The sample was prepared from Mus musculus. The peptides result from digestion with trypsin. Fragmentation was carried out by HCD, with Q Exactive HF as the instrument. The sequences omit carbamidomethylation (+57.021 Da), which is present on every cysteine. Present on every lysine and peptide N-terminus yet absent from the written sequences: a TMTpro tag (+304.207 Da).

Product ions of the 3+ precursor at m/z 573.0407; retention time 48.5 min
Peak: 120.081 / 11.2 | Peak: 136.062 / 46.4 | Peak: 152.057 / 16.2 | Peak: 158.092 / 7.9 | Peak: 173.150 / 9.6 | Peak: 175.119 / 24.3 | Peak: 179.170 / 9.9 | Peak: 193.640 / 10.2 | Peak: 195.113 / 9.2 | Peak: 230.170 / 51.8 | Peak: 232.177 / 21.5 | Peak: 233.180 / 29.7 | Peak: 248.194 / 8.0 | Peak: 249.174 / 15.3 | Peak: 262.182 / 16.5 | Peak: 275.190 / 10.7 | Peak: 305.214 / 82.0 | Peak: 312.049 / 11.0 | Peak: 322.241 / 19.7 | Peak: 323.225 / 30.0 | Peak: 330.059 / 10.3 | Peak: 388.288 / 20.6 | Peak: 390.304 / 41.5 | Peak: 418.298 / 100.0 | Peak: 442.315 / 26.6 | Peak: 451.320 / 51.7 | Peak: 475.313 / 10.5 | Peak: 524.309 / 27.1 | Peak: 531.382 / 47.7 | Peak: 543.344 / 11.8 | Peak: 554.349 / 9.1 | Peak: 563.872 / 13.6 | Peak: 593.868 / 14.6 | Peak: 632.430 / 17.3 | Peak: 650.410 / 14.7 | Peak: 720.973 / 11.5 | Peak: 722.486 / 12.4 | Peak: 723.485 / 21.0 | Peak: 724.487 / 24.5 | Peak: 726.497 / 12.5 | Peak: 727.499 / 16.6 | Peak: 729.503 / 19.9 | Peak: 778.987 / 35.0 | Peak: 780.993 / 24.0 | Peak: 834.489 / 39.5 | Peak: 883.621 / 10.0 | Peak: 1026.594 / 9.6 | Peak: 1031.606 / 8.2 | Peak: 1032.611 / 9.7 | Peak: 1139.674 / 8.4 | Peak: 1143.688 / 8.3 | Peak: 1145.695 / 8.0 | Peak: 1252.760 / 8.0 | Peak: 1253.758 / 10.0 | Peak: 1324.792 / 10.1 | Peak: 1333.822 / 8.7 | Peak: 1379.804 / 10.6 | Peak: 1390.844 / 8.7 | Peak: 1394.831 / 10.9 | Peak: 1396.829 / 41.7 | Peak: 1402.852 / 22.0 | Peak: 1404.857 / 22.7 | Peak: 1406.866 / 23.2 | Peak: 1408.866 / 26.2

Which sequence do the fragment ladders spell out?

Precursor m/z = 573.0407, charge = 3+, neutral mass = 1716.100 Da.

b series, N-terminal end first, starting from the mass of a proton (1.007):
b1 418.298: +417.291 = L/I with the terminal +304.21
b2 531.382: +113.084 = L/I
b3 632.430: +101.048 = T
b5 834.489: +202.059 = perhaps A + M, or D + S (order unknown)
Step from the final b ion to the whole peptide (MH+ - H2O): 864.61 = perhaps K(+304.21) + K(+304.21)

Putting the steps together: LLT<202.059><864.61>. This is not a full sequence. I and L are not distinguished.

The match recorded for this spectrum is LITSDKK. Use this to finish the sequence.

SD accounts for the 202.059 gap (calc. 202.059).
K(+304.21)K(+304.21) accounts for the 864.61 gap (calc. 864.604).
Whole peptide: calculated 1716.097 Da, measured 1716.100.

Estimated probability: 0.98
Peak assignments: 451.320 [y1]; 883.621 [y2]; 442.315 [y2++]; 543.344 [y4++]; 593.868 [y5++]; 650.410 [y6++]; 418.298 [b1]; 531.382 [b2]; 632.430 [b3]; 834.489 [b5]; 390.304 [a1]; 305.214 [whole tag]